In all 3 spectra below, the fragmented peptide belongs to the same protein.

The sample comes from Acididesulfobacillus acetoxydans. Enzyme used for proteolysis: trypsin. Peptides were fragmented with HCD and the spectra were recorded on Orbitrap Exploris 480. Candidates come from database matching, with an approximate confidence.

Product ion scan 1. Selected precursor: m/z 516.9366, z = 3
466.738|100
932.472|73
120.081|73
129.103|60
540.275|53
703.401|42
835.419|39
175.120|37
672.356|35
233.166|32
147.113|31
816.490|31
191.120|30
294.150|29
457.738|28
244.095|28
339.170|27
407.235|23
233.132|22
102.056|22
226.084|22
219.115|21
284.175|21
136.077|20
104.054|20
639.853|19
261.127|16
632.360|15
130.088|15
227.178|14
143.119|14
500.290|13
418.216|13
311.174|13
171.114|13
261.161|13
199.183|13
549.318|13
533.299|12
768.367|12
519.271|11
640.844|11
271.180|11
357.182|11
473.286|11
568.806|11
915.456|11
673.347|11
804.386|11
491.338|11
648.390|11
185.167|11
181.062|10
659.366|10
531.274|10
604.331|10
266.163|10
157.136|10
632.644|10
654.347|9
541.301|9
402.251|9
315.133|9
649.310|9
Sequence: ENLLFPYMEKHK
Match probability: 99%
Fragment assignments: 147.113 -> y1+, 284.175 -> y2+, 541.301 -> y4+, 672.356 -> y5+, 835.419 -> y6+, 418.216 -> y6++, 932.472 -> y7+, 466.738 -> y7++, 540.275 -> y8++, 244.095 -> b2+, 357.182 -> b3+, 129.103 -> y1-H2O+, 130.088 -> y1-NH3+, 266.163 -> y2-H2O+, 654.347 -> y5-H2O+, 915.456 -> y7-NH3+, 457.738 -> y7-H2O++, 531.274 -> y8-H2O++, 226.084 -> b2-H2O+, 339.170 -> b3-H2O+, 102.056 -> a1+, 199.183 -> LL-CO internal, 227.178 -> LL internal, 233.132 -> PY-CO internal, 233.166 -> LF-CO internal, 261.127 -> PY internal, 261.161 -> LF internal, 649.310 -> PYMEK internal, 104.054 -> Imm-M, 120.081 -> Imm-F, 136.077 -> Imm-Y

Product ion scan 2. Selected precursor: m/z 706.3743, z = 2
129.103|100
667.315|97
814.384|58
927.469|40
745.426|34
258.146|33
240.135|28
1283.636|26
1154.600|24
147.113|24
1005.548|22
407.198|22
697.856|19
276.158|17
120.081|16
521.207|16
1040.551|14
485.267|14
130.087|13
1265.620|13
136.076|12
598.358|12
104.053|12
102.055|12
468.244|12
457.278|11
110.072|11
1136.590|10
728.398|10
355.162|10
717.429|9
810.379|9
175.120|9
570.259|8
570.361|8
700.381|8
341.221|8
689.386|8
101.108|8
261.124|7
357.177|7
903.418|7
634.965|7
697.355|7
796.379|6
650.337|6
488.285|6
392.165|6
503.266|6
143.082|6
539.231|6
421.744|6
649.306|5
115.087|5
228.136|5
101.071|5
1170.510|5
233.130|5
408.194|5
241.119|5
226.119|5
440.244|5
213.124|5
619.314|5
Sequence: KENLLFPYMEK
Match probability: 99%
Fragment assignments: 147.113 -> y1+, 276.158 -> y2+, 407.198 -> y3+, 570.259 -> y4+, 667.315 -> y5+, 814.384 -> y6+, 927.469 -> y7+, 1040.551 -> y8+, 1154.600 -> y9+, 1283.636 -> y10+, 258.146 -> b2+, 485.267 -> b4+, 598.358 -> b5+, 745.426 -> b6+, 421.744 -> b7++, 1005.548 -> b8+, 1136.590 -> b9+, 1265.620 -> b10+, 129.103 -> y1-H2O+, 130.087 -> y1-NH3+, 649.306 -> y5-H2O+, 796.379 -> y6-H2O+, 240.135 -> b2-H2O+, 241.119 -> b2-NH3+, 355.162 -> b3-NH3+, 468.244 -> b4-NH3+, 728.398 -> b6-NH3+, 101.108 -> a1+, 457.278 -> a4+, 570.361 -> a5+, 717.429 -> a6+, 697.856 -> precursor-NH3++, 228.136 -> NL internal, 233.130 -> PY-CO internal, 261.124 -> PY internal, 341.221 -> NLL internal, 357.177 -> ENL internal, 392.165 -> PYM internal, 408.194 -> FPY internal, 488.285 -> NLLF internal, 521.207 -> PYME internal, 539.231 -> FPYM internal, 102.055 -> Imm-E, 104.053 -> Imm-M, 120.081 -> Imm-F, 136.076 -> Imm-Y

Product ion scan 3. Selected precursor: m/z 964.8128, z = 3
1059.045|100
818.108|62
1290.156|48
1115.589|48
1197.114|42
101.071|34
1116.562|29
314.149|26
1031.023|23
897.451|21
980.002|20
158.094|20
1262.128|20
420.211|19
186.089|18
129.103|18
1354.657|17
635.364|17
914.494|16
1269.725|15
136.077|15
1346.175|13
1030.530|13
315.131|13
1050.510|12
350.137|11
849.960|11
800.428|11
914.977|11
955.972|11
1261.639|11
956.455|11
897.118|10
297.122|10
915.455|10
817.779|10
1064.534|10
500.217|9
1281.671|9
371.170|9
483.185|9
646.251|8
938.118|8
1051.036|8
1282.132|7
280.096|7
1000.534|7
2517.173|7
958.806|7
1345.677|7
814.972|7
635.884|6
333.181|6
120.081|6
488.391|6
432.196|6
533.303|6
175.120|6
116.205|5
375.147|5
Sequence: NAQGEYLGTMEVSQDIRPIQEISGEK
Match probability: 99%
Fragment assignments: 333.181 -> y3+, 420.211 -> y4+, 533.303 -> y5+, 1000.534 -> y9+, 1269.725 -> y11+, 635.364 -> y11++, 800.428 -> y14++, 849.960 -> y15++, 914.494 -> y16++, 980.002 -> y17++, 1030.530 -> y18++, 1059.045 -> y19++, 1115.589 -> y20++, 1197.114 -> y21++, 1261.639 -> y22++, 1290.156 -> y23++, 186.089 -> b2+, 314.149 -> b3+, 371.170 -> b4+, 500.217 -> b5+, 129.103 -> y1-H2O+, 1050.510 -> y19-NH3++, 1345.677 -> y24-NH3++, 297.122 -> b3-NH3+, 483.185 -> b5-NH3+, 646.251 -> b6-NH3+, 158.094 -> a2+, 958.806 -> precursor-H2O+++, 315.131 -> QGE internal, 350.137 -> GEY internal, 101.071 -> Imm-Q, 136.077 -> Imm-Y, 1031.023 -> y18++ isotope, 1346.175 -> y24-NH3++ isotope

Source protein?
Hemerythrin HHE cation binding domain protein (DEACI_0744, A0A8S0WLN5).

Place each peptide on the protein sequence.
KENLLFPYMEK (150-160), ENLLFPYMEKHK (151-162), NAQGEYLGTMEVSQDIRPIQEISGEK (379-404).

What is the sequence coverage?
39 of its 410 residues (10%).